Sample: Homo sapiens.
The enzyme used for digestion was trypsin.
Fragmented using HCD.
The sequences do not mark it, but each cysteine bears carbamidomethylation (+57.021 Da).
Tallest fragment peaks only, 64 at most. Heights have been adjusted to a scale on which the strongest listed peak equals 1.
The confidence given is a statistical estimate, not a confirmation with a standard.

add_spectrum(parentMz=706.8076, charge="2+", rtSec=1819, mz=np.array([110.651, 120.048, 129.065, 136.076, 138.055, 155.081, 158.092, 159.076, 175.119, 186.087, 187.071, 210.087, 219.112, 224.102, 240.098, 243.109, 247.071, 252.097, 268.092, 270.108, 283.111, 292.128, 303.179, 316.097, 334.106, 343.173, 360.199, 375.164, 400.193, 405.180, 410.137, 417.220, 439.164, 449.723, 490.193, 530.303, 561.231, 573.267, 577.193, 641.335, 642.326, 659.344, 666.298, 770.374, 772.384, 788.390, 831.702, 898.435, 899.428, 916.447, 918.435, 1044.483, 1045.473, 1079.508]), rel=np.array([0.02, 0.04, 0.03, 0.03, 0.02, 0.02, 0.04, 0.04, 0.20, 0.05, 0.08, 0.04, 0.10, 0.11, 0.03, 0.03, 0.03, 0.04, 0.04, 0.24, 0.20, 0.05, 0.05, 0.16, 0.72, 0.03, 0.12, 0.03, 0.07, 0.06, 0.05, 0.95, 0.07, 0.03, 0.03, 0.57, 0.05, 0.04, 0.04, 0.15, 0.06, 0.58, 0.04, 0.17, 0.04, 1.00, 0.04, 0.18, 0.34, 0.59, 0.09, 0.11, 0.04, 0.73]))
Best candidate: DAM[Oxidation]YQEELGGQR (almost certain, 99%)
PTMs: oxidation on M3 | Molecular formula: C57H89N17O23S | Precursor mass error: -2.2 ppm | Matched intensity: 85% | Bonds covered: 10 of 11 | Taxon: Homo sapiens
Peak assignments: 175.119 -> y(1); 303.179 -> y(2); 360.199 -> y(3); 417.220 -> y(4); 530.303 -> y(5); 659.344 -> y(6); 788.390 -> y(7); 916.447 -> y(8); 1079.508 -> y(9); 187.071 -> b(2); 334.106 -> b(3); 158.092 -> y(1)-NH3; 343.173 -> y(3)-NH3; 400.193 -> y(4)-NH3; 641.335 -> y(6)-H2O; 642.326 -> y(6)-NH3; 770.374 -> y(7)-H2O; 898.435 -> y(8)-H2O; 899.428 -> y(8)-NH3; 449.723 -> y(8)-H2O++; 270.108 -> b(3)-CH4SO; 316.097 -> b(3)-H2O; 561.231 -> b(5)-CH4SO; 159.076 -> a(2); 186.087 -> int. GQ; 243.109 -> int. GGQ; 292.128 -> int. YQ; 439.164 -> int. M[Oxidation]YQ; 136.076 -> Imm-Y